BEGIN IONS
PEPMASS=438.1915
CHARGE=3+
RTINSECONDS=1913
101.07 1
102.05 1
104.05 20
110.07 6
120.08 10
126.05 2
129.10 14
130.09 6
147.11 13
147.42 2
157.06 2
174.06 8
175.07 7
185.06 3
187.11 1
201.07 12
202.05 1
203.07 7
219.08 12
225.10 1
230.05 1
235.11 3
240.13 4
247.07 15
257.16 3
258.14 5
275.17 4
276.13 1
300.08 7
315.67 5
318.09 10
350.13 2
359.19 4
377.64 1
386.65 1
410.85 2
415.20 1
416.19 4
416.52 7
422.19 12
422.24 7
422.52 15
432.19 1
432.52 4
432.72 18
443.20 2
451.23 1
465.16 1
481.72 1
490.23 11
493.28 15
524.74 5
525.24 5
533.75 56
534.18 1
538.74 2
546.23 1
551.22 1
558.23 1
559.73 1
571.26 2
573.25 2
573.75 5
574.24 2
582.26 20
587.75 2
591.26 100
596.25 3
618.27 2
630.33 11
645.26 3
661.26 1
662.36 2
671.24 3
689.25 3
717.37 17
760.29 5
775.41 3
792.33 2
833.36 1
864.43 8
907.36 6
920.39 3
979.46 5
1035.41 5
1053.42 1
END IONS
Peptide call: MDSDFSHAFQK
Chance of being right: 99%
Also possible: none found
Modifications: none | Elemental formula: C57H81N15O19S | Calculated monoisotopic mass: 1311.5554 Da | Explained intensity: 76% | Bond coverage: 10 of 10 | Residues the ladder does not order: none
Peak annotations:
y10(2+)	591.26
y9(2+)	533.75
M immonium	104.05
y10-18(2+)	582.26
y7(2+)	432.72
y6	717.37
b2	247.07
y4	493.28
y1-18	129.10
y1	147.11
a2	219.08
y8(2+)	490.23
y5	630.33
F immonium	120.08
internal-DSD	318.09
y7	864.43
internal-DS	203.07
y3	422.24
internal-DSD-18	300.08
internal-DS-28	175.07
H immonium	110.07
y1-17	130.09
y8	979.46
y5(2+)	315.67
y2-17	258.14
y9-17(2+)	525.24
y9-18(2+)	524.74
y2	275.17
prec-17(3+)	432.52
y6(2+)	359.19
y2-18	257.16
internal-DS-18	185.06
internal-FS	235.11
internal-FSHA	443.20
internal-SDF	350.13
prec-18(3+)	432.19
Q immonium	101.07
internal-DSDF	465.16
internal-SH	225.10
y8-17(2+)	481.72
internal-FQ	276.13

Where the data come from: Experimental condition: run type: standard. The peptide ions were fragmented by HCD. These are synthetic peptides, not a digest.